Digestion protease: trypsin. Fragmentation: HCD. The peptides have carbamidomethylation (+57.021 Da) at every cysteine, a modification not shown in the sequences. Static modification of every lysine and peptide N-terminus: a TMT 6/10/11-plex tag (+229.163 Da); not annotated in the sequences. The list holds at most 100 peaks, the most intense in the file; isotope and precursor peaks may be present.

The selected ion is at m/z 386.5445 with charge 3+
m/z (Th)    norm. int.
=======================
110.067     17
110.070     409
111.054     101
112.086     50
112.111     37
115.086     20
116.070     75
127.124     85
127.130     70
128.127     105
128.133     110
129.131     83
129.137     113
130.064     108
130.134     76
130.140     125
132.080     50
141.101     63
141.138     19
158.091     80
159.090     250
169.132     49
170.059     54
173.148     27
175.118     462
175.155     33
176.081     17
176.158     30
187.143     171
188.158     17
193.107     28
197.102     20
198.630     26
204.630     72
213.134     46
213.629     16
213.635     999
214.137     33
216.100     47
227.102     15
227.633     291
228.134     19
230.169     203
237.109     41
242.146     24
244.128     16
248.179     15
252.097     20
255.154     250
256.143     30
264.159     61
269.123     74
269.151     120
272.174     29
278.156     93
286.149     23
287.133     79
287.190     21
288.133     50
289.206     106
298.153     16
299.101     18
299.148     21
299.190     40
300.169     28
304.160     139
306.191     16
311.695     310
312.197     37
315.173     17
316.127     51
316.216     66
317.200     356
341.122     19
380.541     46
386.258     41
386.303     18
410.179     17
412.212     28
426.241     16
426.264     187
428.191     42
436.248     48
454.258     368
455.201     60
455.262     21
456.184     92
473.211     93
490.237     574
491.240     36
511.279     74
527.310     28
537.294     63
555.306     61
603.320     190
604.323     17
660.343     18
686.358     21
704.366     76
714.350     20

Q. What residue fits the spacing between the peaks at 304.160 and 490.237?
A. The gap amounts to 186.077; the matching residue is tryptophan (W) at residue mass 186.079.

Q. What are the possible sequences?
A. SHTIWER
Assignment confidence: 0.99
Competing matches: n/a

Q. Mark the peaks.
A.
y(1) 175.118
y(2) 304.160
y(3) 490.237
y(4) 603.320
y(5) 704.366
b(1) 317.200
b(2) 454.258
b(2)(2+) 227.633
b(3) 555.306
b(3)(2+) 278.156
y(1)-17 158.091
y(2)-18 286.149
y(2)-17 287.133
y(3)-17 473.211
y(3)-17(2+) 237.109
y(5)-18 686.358
y(6)-18(2+) 412.212
b(2)-18 436.248
b(3)-18 537.294
b(3)-18(2+) 269.151
a(1) 289.206
a(2) 426.264
a(3) 527.310
precursor-18(3+) 380.541
internal IW-28 272.174
internal WE-28 288.133
internal IW 300.169
internal WE 316.127
imm. H 110.070
imm. R-17 112.086
imm. W 159.090
cleaved tag 230.169
tag reporter 127.124
tag reporter 127.130
tag reporter 128.127
tag reporter 128.133
tag reporter 129.131
tag reporter 129.137
tag reporter 130.134
tag reporter 130.140
b(2)(2+) M+1 228.134
b(2) M+1 455.262
y(3) M+1 491.240
y(4) M+1 604.323